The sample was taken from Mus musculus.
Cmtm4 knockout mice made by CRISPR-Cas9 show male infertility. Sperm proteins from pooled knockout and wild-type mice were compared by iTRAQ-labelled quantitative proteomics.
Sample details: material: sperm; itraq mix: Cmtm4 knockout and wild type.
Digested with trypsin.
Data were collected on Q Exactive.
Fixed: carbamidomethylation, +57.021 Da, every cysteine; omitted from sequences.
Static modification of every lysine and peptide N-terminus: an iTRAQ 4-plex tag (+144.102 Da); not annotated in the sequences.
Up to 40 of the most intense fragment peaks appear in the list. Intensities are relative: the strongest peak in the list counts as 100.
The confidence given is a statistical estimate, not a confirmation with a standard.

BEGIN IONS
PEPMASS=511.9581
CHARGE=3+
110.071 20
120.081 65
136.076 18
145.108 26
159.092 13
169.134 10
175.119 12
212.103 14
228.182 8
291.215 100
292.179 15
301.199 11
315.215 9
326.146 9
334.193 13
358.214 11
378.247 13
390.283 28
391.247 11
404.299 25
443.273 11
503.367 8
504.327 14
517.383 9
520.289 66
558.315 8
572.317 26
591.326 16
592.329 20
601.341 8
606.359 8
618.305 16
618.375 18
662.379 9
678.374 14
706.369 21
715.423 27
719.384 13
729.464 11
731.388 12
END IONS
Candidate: FVEWIPNNVK
Match confidence: confident
Formula: C68[13C]6H112N16[15N]2O17; Cleavage: one end was not made by the enzyme; Order not fixed by the main ion series: none
Marked peaks: 291.215 [y1], 390.283 [y2], 504.327 [y3], 618.375 [y4], 715.423 [y5], 358.214 [y5²⁺], 572.317 [y8²⁺], 292.179 [b1], 391.247 [b2], 520.289 [b3], 706.369 [b4], 601.341 [y4-NH3], 678.374 [a4], 212.103 [internal PN], 326.146 [internal PNN], 120.081 [imm(F)], 159.092 [imm(W)], 145.108 [intact tag]